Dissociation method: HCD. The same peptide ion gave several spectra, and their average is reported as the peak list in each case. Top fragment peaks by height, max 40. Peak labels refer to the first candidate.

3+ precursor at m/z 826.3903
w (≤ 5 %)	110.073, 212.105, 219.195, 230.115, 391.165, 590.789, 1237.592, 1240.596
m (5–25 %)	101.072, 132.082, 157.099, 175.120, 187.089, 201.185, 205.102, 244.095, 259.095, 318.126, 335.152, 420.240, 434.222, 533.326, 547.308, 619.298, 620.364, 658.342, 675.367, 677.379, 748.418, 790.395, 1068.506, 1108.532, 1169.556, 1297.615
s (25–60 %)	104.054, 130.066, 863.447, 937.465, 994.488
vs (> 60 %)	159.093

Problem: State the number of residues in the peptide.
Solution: The peptide has 19 residues.

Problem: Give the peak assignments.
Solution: 159.093 = imm(W), 863.447 = b6, 994.488 = b7, 104.054 = imm(M), 937.465 = y7, 420.240 = b1, 675.367 = y5, 335.152 = y2, 175.120 = y1, 790.395 = y6, 1297.615 = y11, 434.222 = y3, 1068.506 = y8, 1169.556 = y9, 533.326 = b2, 318.126 = y2-NH3, 677.379 = b4, 748.418 = b5, 620.364 = b3, 101.072 = imm(Q), 547.308 = y4, 244.095 = internal DQ, 658.342 = y5-NH3, 212.105 = internal GAT-H2O, 230.115 = internal GAT, 391.165 = internal FDQ, 1240.596 = y10, 1237.592 = b9

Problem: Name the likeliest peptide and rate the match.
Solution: (itraq8)-DLSGADMWGATMFDQLVC(cam)R (confidence 99%)

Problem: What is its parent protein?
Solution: Quinoprotein glucose dehydrogenase (gcd, P15877), residues 542 to 560.

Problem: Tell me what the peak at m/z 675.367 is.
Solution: That peak, m/z 675.367, is y5: the last 5 residues (QLVCR), charge 1+.

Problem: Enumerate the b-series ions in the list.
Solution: b1, b2, b3, b4, b5, b6, b7 and b9.